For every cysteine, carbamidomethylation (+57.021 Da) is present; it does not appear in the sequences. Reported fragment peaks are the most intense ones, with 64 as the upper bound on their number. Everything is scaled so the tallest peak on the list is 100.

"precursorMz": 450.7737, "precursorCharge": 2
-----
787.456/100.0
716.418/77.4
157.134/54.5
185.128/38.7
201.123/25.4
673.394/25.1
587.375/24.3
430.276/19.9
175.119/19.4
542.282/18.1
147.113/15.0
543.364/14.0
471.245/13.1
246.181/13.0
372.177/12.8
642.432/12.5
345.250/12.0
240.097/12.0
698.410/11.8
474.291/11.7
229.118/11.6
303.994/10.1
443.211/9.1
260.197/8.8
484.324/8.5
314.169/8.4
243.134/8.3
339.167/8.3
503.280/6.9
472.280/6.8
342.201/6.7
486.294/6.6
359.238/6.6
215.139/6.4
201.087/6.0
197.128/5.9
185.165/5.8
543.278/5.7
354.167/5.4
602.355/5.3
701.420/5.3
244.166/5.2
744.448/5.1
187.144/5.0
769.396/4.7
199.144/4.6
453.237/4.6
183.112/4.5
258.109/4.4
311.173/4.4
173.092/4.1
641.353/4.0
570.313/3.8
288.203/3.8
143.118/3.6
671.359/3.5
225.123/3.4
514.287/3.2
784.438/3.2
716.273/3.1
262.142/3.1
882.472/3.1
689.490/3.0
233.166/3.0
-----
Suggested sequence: IAEIEVVK - secure
Formula: C41H73N9O13
Error: +0.1 ppm
Intensity explained: 63%
Cleavages seen: 7 of 7
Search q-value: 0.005
Source protein: Nesprin-2 (SYNE2, F1MF78)
Residues: 1580-1587
Precursor neutral mass: 899.533 Da
Order taken from the database: none
Labelled peaks: 147.113 = y1, 157.134 = a2, 173.092 = internal AE-CO, 185.128 = b2, 199.144 = internal VV, 201.087 = internal AE, 201.123 = internal EV-CO, 215.139 = internal EI-CO, 225.123 = internal EI-H2O, 229.118 = internal EV, 243.134 = internal EI, 246.181 = y2, 314.169 = b3, 342.201 = internal IEV, 345.250 = y3, 354.167 = internal EIE-H2O, 372.177 = internal EIE, 443.211 = internal AEIE, 471.245 = internal EIEV, 474.291 = y4, 587.375 = y5, 698.410 = y6-H2O, 716.418 = y6, 787.456 = y7

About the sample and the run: The material is from Bos taurus. The peptides come from proteins digested with trypsin. MS instrument: Q Exactive | fragmentation: HCD.